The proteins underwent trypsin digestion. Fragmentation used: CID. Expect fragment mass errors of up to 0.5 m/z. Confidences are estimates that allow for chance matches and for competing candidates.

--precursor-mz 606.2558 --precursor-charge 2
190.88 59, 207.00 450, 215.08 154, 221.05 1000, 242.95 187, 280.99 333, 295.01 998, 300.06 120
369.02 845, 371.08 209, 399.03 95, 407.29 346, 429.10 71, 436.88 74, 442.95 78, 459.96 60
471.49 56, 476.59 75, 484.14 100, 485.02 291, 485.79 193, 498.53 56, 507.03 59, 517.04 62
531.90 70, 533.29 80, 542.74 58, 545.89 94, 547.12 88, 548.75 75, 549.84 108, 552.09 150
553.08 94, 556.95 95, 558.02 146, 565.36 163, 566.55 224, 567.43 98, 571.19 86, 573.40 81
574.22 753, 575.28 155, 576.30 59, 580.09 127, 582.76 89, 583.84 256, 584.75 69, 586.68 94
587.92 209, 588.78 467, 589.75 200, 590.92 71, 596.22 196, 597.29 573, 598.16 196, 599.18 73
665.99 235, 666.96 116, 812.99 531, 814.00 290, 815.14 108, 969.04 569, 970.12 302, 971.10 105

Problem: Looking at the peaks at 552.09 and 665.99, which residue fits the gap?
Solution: The step is 113.90; asparagine (N) has residue mass 114.04 and matches it.

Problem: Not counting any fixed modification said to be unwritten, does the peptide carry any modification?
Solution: Yes, report oxidation on M5 and oxidation on M8.

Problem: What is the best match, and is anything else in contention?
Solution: LEGVM(+15.99)NDM(+15.99)DR (0.99)

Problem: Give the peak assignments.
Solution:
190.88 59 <n/a>, 207.00 450 <n/a>, 215.08 154 <a2>, 221.05 1000 <n/a>, 242.95 187 <b2>, 280.99 333 <n/a>, 295.01 998 <n/a>, 300.06 120 <b3>
369.02 845 <n/a>, 371.08 209 <a4>, 399.03 95 <b4>, 407.29 346 <y6(2+)>, 429.10 71 <n/a>, 436.88 74 <y3>, 442.95 78 <n/a>, 459.96 60 <n/a>
471.49 56 <n/a>, 476.59 75 <n/a>, 484.14 100 <n/a>, 485.02 291 <y8(2+)>, 485.79 193 <n/a>, 498.53 56 <n/a>, 507.03 59 <n/a>, 517.04 62 <n/a>
531.90 70 <n/a>, 533.29 80 <n/a>, 542.74 58 <n/a>, 545.89 94 <b5>, 547.12 88 <n/a>, 548.75 75 <n/a>, 549.84 108 <n/a>, 552.09 150 <y4>
553.08 94 <n/a>, 556.95 95 <n/a>, 558.02 146 <n/a>, 565.36 163 <n/a>, 566.55 224 <n/a>, 567.43 98 <n/a>, 571.19 86 <n/a>, 573.40 81 <n/a>
574.22 753 <n/a>, 575.28 155 <n/a>, 576.30 59 <n/a>, 580.09 127 <n/a>, 582.76 89 <n/a>, 583.84 256 <n/a>, 584.75 69 <n/a>, 586.68 94 <n/a>
587.92 209 <n/a>, 588.78 467 <n/a>, 589.75 200 <n/a>, 590.92 71 <n/a>, 596.22 196 <n/a>, 597.29 573 <precursor-H2O(2+)>, 598.16 196 <n/a>, 599.18 73 <n/a>
665.99 235 <y5>, 666.96 116 <y5+i>, 812.99 531 <y6>, 814.00 290 <y6+i>, 815.14 108 <n/a>, 969.04 569 <y8>, 970.12 302 <y8+i>, 971.10 105 <n/a>

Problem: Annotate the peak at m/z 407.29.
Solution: m/z 407.29: y6(2+), the last 6 residues (MNDMDR), charge 2+.

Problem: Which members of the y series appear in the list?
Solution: y3, y4, y5, y6 and y8.

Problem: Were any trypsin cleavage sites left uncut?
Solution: No, none.